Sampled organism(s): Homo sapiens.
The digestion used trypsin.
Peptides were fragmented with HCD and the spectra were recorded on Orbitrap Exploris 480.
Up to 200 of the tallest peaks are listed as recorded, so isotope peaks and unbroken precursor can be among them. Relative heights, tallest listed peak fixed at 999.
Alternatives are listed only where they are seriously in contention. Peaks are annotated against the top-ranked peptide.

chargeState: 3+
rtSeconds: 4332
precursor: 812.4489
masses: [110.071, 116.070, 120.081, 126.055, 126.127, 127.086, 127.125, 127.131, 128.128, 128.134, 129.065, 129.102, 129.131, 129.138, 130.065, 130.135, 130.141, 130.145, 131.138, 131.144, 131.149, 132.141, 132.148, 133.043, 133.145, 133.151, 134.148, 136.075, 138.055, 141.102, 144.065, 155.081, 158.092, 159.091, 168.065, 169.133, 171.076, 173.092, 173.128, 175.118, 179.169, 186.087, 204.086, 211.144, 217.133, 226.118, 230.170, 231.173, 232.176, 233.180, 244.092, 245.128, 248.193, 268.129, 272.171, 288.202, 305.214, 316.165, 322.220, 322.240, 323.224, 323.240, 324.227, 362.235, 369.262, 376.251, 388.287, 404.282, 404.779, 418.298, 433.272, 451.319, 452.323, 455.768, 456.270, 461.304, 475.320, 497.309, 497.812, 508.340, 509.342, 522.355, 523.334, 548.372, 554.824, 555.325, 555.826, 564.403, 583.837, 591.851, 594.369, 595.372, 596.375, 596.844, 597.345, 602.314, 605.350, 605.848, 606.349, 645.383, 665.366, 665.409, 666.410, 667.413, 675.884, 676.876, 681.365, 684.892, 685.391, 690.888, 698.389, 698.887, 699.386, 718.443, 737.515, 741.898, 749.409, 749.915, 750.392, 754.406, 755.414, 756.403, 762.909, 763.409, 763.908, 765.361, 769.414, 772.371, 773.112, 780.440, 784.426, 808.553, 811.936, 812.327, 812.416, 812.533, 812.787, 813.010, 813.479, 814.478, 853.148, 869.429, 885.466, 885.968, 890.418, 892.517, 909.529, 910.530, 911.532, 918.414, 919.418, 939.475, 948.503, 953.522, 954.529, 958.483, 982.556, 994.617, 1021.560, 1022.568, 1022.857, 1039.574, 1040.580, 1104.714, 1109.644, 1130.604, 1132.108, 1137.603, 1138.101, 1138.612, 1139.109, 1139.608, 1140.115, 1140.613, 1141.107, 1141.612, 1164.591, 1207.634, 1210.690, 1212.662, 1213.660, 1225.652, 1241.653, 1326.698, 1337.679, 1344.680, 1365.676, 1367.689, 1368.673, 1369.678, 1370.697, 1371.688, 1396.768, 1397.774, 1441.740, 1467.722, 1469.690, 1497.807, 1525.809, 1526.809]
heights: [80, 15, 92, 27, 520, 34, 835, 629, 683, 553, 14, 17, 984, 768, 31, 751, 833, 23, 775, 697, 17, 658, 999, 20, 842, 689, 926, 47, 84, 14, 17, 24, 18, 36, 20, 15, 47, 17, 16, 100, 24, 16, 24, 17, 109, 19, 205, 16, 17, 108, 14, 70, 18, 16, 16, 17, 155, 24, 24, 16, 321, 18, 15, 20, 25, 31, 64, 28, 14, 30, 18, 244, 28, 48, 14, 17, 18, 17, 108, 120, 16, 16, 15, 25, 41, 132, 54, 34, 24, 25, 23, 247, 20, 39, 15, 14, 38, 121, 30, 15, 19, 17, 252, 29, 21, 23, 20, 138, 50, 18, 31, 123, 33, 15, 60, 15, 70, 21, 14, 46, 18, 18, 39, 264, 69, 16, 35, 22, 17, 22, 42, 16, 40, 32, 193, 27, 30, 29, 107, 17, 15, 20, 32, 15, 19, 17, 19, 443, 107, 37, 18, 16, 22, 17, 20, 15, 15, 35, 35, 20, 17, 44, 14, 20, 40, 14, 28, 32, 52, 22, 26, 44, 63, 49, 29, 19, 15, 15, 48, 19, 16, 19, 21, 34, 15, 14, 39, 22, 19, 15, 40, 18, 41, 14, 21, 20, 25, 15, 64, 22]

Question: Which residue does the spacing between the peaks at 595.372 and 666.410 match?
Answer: They sit 71.038 apart, and that matches alanine (A) (residue mass 71.037).

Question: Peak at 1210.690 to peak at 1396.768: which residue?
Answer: A residue mass of 186.079, that of tryptophan (W), matches the observed gap of 186.078.

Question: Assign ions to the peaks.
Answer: y1 +K(tmtpro) (451.319); y2 +G (508.340); y3 +S (595.372); y4 +A (666.410); y6 +PF (910.530); y6^2+ (455.768); y7 +E (1039.574); y8 +W (1225.652); y9 +T (1326.698); b1 +(tmtpro)-K(tmtpro) (737.515); b1^2+ (369.262); b2 +A (808.553); b4 +AD (994.617); b4^2+ (497.812); b5 +D (1109.644); b5^2+ (555.325); b6 +T (1210.690); b6^2+ (605.848); b7 +W (1396.768); b7^2+ (698.887); b8 +E (1525.809); b8^2+ (763.409); b10^2+ +PF (885.466); y6-H2O (892.517); y7-H2O (1021.560); y8-H2O (1207.634); b6-H2O^2+ (596.844); b8-H2O^2+ (754.406); a8 (1497.807); internal PF-CO (217.133); internal PF (245.128); internal PFA (316.165); imm(F) (120.081); imm(W) (159.091); intact tag (305.214); reporter (126.127); reporter (127.125); reporter (127.131); reporter (128.128); reporter (128.134); reporter (129.131); reporter (129.138); reporter (130.135); reporter (130.141); reporter (130.145); reporter (131.138); reporter (131.144); reporter (131.149); reporter (132.141); reporter (132.148); reporter (133.145); reporter (133.151); reporter (134.148); y1 13C (452.323); y6^2+ 13C (456.270); y2 13C (509.342); b5^2+ 13C (555.826); y3 13C (596.375); b6-H2O^2+ 13C (597.345); b6^2+ 13C (606.349); y4 13C (667.413); b7^2+ 13C (699.386); b8^2+ 13C (763.908); b10^2+ 13C (885.968); y6 13C (911.532); y7-H2O 13C (1022.568); y7 13C (1040.580); b7 13C (1397.774); b8 13C (1526.809)

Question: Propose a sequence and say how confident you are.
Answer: (tmtpro)-K(tmtpro)AADDTWEPFASGK(tmtpro)
Probability: 0.99

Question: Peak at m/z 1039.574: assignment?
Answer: The ion y7 gives the peak at m/z 1039.574; it corresponds to the last 7 residues (EPFASGK), charge 1+.

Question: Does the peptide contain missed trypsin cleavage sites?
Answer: 1 found, after K1.

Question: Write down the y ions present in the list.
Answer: y1, y2, y3, y4, y6, y7, y8 and y9.

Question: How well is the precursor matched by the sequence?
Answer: Error -2.7 ppm vs. calculated m/z 812.4511.